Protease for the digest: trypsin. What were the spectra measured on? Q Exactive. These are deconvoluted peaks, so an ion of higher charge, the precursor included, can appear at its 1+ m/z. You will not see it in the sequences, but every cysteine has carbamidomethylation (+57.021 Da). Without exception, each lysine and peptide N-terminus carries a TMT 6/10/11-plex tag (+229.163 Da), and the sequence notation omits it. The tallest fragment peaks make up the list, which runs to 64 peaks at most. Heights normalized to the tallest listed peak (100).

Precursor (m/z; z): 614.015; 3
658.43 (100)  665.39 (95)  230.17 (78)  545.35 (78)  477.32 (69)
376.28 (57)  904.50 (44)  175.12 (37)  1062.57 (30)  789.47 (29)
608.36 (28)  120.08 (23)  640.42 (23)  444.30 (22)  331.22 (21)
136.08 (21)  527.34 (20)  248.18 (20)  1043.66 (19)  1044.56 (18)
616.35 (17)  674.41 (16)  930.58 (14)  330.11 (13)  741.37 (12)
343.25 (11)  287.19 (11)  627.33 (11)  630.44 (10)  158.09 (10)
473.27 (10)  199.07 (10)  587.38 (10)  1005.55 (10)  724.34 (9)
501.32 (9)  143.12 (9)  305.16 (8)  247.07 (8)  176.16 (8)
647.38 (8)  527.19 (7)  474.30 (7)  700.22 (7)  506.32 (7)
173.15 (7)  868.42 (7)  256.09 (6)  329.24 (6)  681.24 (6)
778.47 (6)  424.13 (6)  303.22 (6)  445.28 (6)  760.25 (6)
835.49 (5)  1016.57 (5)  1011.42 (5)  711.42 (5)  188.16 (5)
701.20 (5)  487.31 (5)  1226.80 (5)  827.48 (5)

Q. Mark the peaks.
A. y1 at 376.28; y2 at 477.32; y3 at 608.36; y4 at 665.39; y5 at 778.47; y6 at 835.49; b1 at 331.22; b2 at 444.30; b3 at 545.35; b4 at 658.43; b5 at 789.47; b6 at 904.50; b7 at 1005.55; b8 at 1062.57; y4-H2O at 647.38; b3-H2O at 527.34; b4-H2O at 640.42; b8-H2O at 1044.56; a1 at 303.22; a4 at 630.44; int(MD) at 247.07; intact tag at 230.17

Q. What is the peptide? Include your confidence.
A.
1) TLTIMDTGIGMTK - 99%

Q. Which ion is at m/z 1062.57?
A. The ion at m/z 1062.57 is b8, corresponding to the first 8 residues (TLTIMDTG), charge 1+.

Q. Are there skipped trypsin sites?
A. Zero missed sites.

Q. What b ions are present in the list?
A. b1, b2, b3, b4, b5, b6, b7 and b8.